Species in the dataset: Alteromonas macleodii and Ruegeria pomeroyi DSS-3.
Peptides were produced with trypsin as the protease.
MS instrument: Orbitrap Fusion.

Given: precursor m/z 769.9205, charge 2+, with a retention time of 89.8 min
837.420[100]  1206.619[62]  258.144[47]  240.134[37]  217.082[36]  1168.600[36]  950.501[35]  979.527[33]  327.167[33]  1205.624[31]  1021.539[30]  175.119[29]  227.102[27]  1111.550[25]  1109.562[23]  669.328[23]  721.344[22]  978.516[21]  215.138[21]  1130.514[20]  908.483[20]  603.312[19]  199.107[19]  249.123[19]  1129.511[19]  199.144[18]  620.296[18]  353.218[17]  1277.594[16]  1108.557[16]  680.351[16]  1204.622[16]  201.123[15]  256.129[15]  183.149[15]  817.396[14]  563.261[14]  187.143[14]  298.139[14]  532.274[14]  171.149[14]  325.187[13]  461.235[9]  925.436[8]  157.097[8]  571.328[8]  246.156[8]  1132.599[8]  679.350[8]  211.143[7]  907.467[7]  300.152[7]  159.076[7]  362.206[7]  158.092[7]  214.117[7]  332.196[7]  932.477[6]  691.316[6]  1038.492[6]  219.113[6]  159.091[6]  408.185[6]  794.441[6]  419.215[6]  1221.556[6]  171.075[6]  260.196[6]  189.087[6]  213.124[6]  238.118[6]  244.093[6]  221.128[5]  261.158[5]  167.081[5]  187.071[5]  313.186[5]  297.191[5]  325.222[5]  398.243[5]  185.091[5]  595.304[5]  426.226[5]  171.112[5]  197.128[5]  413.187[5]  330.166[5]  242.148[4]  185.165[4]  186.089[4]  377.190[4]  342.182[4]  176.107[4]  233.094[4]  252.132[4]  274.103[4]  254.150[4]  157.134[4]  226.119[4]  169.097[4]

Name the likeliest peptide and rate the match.
1. GVTLFALPAHAGEGAK, confident

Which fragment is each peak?
b2 = 157.10 | y2-NH3 = 201.12 | b3-H2O = 240.13 | internal GEG = 244.09 | b3 = 258.14 | internal LFA = 332.20 | b4-H2O = 353.22 | internal TLF = 362.21 | internal PAHA = 377.19 | y9^2 = 419.22 | y5 = 461.24 | y6 = 532.27 | b6-H2O = 571.33 | y7 = 669.33 | y9 = 837.42 | y10 = 950.50 | y11 = 1021.54 | y12 = 1168.60

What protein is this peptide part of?
COQ9 C-terminal domain-containing protein (SPO0230, Q5LX28, Ruegeria pomeroyi), residues 105 to 120.